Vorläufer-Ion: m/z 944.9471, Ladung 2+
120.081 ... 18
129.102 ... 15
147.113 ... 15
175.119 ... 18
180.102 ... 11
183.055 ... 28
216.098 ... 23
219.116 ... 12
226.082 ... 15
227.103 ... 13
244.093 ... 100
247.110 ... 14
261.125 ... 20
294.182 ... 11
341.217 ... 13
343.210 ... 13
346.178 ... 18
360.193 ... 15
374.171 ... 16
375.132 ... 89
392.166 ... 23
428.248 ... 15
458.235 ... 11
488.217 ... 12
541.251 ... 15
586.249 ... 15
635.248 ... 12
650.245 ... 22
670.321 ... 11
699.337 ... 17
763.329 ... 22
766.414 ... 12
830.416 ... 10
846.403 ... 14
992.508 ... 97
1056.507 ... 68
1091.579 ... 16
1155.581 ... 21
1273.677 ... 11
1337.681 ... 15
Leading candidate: NEMIM(ox)VVPEFM(ox)ELFK
Conf.: confident, 99%
Elemental formula: C85H133N17O25S3 | Monoisotopic mass: 1887.8821 Da | Bonds covered: 9 of 14 | Precursor neutral mass: 1887.880 Da | Order taken from the database: N1-E2, P8-E9, F10-L13
Marked peaks: 244.093 (b2); 992.508 (y8-CH4SO); 375.132 (b3); 1056.507 (y8); 216.098 (a2); 392.166 (internal MIM(ox)); 763.329 (internal PEFM(ox)EL); 650.245 (internal PEFM(ox)E); 1155.581 (y9); 261.125 (internal IM(ox)); 120.081 (imm F); 346.178 (internal M(ox)VV); 374.171 (internal EMI); 1091.579 (y9-CH4SO); 129.102 (y1-H2O); 226.082 (b2-H2O); 147.113 (y1); 1337.681 (y11-CH4SO); 360.193 (internal IM(ox)V); 247.110 (internal M(ox)V); 227.103 (internal PE); 766.414 (y6-CH4SO); 488.217 (b4); 635.248 (b5); 219.116 (internal M(ox)V-CO); 294.182 (y2); 670.321 (b6-CH4SO); 830.416 (y6)

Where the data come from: The study's record names Spodoptera frugiperda and Trichoplusia ni. The sample: strain: Sf21; material: cells; extract: tryptic peptides, high pH reversed-phase prefractionated; method: MaxQuant Andromeda peak list, HCD FTMS. Proteolytic enzyme: trypsin. Fragment peaks have been charge-reduced to 1+ wherever their charge could be determined.